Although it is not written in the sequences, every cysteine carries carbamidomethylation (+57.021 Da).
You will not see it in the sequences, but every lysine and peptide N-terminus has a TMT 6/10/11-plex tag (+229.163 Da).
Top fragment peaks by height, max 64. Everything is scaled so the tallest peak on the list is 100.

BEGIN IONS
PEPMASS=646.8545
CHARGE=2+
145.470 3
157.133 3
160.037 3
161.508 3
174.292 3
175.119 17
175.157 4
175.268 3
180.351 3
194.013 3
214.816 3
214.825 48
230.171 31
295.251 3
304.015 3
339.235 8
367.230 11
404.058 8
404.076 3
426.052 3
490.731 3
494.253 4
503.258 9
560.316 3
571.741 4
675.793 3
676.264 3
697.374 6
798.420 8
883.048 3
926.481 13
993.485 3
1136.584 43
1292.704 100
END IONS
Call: HQTHGSQLR
Reliability: 99%
Modified residues: only the fixed ones | Chemical formula: C51[13C]4H90N19[15N]O16 | Share of listed intensity explained: 57% | Cleavages seen: 6 of 8 | Protein: Basement membrane-specific heparan sulfate proteoglycan core protein (HSPG2, P98160) | Position in protein: 2969-2977 | Residues whose order the peaks leave open: G5-Q7
Peak identities:
175.119 → y1+
230.171 → cleaved tag
339.235 → a1+
367.230 → b1+
494.253 → b7-H2O++
503.258 → b7++
560.316 → y5+
697.374 → y6+
798.420 → y7+
926.481 → y8+
1292.704 → p+

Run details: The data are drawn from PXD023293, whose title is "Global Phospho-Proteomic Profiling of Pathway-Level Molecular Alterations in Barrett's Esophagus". The sample was taken from Homo sapiens. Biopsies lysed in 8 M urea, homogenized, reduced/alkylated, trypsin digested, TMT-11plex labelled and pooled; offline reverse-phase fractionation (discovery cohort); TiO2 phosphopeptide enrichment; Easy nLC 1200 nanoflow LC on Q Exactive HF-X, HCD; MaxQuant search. Conditions of this sample: material: esophageal biopsy; multiplexed: Barrett's esophagus, paired adjacent normal and non-Barrett's control biopsies. Protein digestion was performed with trypsin. The spectra were recorded on Q Exactive HF-X. Fragments with a clear isotope pattern were recalculated as singly charged ions.